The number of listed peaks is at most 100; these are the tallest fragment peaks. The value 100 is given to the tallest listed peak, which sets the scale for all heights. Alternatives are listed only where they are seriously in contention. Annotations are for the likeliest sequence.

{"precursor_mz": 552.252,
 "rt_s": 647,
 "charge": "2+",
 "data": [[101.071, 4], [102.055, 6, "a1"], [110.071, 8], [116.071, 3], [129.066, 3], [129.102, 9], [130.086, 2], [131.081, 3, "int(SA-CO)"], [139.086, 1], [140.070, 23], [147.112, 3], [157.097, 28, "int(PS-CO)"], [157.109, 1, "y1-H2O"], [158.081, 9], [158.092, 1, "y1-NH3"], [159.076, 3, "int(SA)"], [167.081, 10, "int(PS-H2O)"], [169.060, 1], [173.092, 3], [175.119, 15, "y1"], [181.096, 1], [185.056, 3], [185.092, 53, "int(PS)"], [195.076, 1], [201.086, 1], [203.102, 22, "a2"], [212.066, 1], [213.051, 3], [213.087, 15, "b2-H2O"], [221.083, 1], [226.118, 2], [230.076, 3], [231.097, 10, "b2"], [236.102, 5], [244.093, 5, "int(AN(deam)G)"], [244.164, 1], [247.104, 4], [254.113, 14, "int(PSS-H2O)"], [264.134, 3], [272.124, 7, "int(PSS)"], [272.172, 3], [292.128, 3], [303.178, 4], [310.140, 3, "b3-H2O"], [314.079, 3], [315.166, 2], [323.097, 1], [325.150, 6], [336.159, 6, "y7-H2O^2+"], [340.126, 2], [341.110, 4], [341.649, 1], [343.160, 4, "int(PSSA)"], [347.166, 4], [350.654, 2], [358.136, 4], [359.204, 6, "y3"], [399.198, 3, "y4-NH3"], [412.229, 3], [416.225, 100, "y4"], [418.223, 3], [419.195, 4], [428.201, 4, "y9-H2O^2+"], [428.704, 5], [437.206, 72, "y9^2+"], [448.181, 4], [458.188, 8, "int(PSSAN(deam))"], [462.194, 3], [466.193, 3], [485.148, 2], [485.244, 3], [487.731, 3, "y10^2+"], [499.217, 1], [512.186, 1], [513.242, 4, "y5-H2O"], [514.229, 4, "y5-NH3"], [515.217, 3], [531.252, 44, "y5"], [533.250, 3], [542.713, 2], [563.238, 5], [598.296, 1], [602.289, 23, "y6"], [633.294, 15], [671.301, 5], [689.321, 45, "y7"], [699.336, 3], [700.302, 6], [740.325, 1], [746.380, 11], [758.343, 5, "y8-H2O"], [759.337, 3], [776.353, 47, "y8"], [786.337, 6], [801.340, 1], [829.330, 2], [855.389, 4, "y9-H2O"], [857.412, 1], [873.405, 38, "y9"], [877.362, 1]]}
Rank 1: ETPSSAN(deam)GPSR
Match probability: 99%
Mods: deamidation on N7
Calculated monoisotopic mass: 1102.4891 Da
Explained intensity: 72%
Backbone bonds with an ion: 9 of 10
From protein: BAG family molecular chaperone regulator 3 (BAG3, O95817)
Precursor neutral mass: 1102.489 Da

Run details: The sample is from Homo sapiens. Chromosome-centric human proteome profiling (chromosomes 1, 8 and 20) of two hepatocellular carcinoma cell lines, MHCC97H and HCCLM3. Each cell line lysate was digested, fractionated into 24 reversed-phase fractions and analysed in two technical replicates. Experimental condition: run type: fraction series; strain: MHCC97H; material: cells; health: hepatocellular carcinoma; method: Q Exactive, data-dependent LC-MS/MS. Fragmented using HCD.